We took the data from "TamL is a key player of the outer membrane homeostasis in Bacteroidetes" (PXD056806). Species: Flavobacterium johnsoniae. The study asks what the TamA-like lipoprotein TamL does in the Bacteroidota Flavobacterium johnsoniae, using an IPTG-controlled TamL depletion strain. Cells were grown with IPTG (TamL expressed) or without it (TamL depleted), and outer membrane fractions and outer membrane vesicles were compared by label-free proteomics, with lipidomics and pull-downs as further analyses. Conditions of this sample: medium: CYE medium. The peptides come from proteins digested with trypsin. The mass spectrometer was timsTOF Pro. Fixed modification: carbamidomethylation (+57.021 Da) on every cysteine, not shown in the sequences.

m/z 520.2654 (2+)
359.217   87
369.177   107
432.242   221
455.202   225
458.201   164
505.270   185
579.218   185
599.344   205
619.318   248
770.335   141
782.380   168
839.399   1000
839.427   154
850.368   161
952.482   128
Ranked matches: {"SIGYNFNPK": "very strong"}
Mass error: +2.7 ppm; Bonds covered: 5 of 8; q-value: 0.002; Peptide ends: one end was not made by the enzyme; Residues the ladder does not order: F6-K9
Peak labels: y4 505.270; y5 619.318; y6 782.380; y7 839.399; y8 952.482